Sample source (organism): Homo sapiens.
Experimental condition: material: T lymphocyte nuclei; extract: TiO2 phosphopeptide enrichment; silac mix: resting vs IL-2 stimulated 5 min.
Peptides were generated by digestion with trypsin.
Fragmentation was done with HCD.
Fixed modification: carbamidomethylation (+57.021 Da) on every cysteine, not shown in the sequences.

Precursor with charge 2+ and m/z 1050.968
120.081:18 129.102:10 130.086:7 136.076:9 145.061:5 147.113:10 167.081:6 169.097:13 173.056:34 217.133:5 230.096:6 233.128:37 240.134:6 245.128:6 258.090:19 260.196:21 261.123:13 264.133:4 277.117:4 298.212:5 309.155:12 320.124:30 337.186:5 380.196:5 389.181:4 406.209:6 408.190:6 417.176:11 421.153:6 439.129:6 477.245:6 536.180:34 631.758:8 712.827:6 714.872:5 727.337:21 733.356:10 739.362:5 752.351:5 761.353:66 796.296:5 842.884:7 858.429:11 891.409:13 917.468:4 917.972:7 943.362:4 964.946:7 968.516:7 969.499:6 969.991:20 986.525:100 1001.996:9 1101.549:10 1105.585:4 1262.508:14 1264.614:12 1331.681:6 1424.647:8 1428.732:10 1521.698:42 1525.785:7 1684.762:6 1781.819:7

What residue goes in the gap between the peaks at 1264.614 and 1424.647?
The peaks are 160.033 apart, matching cysteine (C) with carbamidomethylation with residue mass 160.031.

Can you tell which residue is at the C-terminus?
K (lysine).

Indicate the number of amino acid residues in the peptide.
It contains 17 residues.

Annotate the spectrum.
147.11  y1
260.20  y2
986.53  y9
1101.55  y10
1264.61  y11
1424.65  y12
712.83  y12(2+)
1521.70  y13
761.35  y13(2+)
1684.76  y14
842.88  y14(2+)
1781.82  y15
891.41  y15(2+)
964.95  y16(2+)
173.06  b1
320.12  b2
417.18  b3
129.10  y1-H2O
130.09  y1-NH3
968.52  y9-H2O
969.50  y9-NH3
752.35  y13-H2O(2+)
145.06  a1
389.18  a3
169.10  int PA
217.13  int FP-CO
230.10  int PC-CO
233.13  int PY-CO
245.13  int FP
258.09  int PC
261.12  int PY
408.19  int FPY
421.15  int YPC
439.13  int CYD
536.18  int PCYD
796.30  int PYPCYD
120.08  imm. F
136.08  imm. Y

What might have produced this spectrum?
1. [Carbamyl]-EFPYPCYDPATREGDLK [0.99]

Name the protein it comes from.
Granzyme A (GZMA, P12544), residues 100 to 116.

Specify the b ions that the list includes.
b1, b2 and b3.

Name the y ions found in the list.
y1, y2, y9, y10, y11, y12, y13, y14, y15 and y16.